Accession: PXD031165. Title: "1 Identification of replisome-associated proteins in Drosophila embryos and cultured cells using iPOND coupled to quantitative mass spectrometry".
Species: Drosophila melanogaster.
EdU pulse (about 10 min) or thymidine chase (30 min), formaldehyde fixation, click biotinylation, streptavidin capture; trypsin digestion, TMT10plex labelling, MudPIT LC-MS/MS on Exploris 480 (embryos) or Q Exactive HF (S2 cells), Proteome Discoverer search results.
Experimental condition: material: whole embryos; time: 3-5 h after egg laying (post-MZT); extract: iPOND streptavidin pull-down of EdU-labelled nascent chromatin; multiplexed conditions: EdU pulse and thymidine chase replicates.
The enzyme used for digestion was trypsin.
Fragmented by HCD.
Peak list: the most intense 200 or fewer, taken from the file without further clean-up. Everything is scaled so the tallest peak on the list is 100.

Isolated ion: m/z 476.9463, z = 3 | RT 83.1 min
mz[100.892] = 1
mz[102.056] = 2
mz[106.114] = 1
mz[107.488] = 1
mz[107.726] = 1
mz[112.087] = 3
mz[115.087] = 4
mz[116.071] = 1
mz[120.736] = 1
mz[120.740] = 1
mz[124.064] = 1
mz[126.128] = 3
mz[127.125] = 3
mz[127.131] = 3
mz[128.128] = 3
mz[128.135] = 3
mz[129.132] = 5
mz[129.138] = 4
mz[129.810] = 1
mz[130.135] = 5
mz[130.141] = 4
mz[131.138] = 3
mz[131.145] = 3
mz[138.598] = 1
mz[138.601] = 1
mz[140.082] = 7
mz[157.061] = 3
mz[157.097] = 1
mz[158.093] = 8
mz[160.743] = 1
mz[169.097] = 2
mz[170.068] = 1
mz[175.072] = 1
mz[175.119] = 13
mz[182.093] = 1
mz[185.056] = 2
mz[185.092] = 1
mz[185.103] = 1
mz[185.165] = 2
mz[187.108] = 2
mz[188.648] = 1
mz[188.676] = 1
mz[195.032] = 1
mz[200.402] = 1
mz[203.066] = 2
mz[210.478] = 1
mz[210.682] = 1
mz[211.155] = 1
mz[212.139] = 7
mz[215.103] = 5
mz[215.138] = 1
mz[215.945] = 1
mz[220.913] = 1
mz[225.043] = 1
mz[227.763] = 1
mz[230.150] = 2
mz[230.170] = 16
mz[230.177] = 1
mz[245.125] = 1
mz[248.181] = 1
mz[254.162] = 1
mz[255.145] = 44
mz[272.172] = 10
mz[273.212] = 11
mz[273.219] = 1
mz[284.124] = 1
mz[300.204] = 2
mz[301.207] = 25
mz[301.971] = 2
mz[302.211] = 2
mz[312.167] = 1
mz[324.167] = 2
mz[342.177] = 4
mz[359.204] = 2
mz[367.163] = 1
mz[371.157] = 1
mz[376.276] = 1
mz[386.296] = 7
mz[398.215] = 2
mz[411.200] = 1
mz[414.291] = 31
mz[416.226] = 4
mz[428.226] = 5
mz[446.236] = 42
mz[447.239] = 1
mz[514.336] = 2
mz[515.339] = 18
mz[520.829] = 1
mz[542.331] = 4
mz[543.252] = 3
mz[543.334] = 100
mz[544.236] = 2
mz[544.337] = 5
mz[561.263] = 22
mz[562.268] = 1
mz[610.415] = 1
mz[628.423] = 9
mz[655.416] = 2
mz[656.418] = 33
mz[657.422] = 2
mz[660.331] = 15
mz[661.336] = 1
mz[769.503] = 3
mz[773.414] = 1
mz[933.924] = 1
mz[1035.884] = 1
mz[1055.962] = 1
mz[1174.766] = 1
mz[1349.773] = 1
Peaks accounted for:
* 175.119 = y1 +R
* 272.172 = y2 +P
* 359.204 = y3 +S
* 446.236 = y4 +S
* 561.263 = y5 +D
* 660.331 = y6 +V
* 773.414 = y7 +I
* 301.207 = b1 +(tmt)-A
* 414.291 = b2 +L
* 543.334 = b3 +E
* 656.418 = b4 +L
* 769.503 = b5 +I
* 158.093 = y1-NH3
* 254.162 = y2-H2O
* 255.145 = y2-NH3
* 342.177 = y3-NH3
* 428.226 = y4-H2O
* 543.252 = y5-H2O
* 544.236 = y5-NH3
* 273.212 = a1
* 386.296 = a2
* 515.339 = a3
* 628.423 = a4
* 157.061 = internal-SS-H2O
* 157.097 = internal-SP-CO
* 175.072 = internal-SS
* 185.056 = internal-DS-H2O
* 185.092 = internal-SP
* 187.108 = internal-VD-CO
* 203.066 = internal-DS
* 215.103 = internal-VD
* 102.056 = imm E
* 112.087 = imm R-NH3
* 230.170 = tag ion
* 126.128 = reporter
* 127.125 = reporter
* 127.131 = reporter
* 128.128 = reporter
* 128.135 = reporter
* 129.132 = reporter
* 129.138 = reporter
* 130.135 = reporter
* 130.141 = reporter
* 131.138 = reporter
* 131.145 = reporter
* 302.211 = b1 isotope
* 447.239 = y4 isotope
* 544.337 = b3 isotope
* 562.268 = y5 isotope
* 657.422 = b4 isotope
* 661.336 = y6 isotope
Best match: (tmt)-ALELIVDSSPR
Posterior probability: 0.99
Modifications: a TMT 6/10/11-plex tag on the N-terminus; Precursor mass error: -1.1 ppm; Explained intensity: 85%; Bonds covered: 10 of 10; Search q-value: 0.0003